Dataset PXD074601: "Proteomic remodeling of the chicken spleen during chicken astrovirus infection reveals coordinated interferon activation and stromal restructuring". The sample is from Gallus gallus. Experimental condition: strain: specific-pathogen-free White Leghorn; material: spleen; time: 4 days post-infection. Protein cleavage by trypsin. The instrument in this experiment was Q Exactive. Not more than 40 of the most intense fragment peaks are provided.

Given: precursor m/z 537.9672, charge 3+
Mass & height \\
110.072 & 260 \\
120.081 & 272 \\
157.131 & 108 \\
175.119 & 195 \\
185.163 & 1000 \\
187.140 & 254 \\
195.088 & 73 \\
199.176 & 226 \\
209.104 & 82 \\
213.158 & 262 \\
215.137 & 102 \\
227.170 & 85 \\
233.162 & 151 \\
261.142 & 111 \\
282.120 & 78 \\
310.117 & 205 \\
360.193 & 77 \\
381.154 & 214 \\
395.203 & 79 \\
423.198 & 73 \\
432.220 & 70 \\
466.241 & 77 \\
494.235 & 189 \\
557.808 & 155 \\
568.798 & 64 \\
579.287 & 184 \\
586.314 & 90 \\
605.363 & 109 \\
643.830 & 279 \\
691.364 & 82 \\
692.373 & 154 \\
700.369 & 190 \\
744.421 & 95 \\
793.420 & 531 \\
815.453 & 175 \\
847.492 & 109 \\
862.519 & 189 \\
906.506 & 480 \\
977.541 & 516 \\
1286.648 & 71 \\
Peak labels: 175.119 -> y1+, 432.220 -> y3+, 579.287 -> y4+, 692.373 -> y5+, 793.420 -> y6+, 906.506 -> y7+, 977.541 -> y8+, 557.808 -> y9++, 586.314 -> y10++, 1286.648 -> y11+, 643.830 -> y11++, 700.369 -> y12++, 213.158 -> b2+, 691.364 -> y12-H2O++, 185.163 -> a2+, 195.088 -> internal GH, 209.104 -> internal HA, 215.137 -> internal IT, 310.117 -> internal N[Deamidated]GH, 381.154 -> internal N[Deamidated]GHA, 423.198 -> internal IN[Deamidated]GH, 110.072 -> imm. H, 120.081 -> imm. F
Proposed peptide: LVIN[Deamidated]GHAITIFQER
ID confidence: 0.99
Mods: deamidation on N4
Monoisotopic mass: 1610.8780 Da
Intensity explained: 72%
Residues whose order the peaks leave open: L1-V2, Q12-E13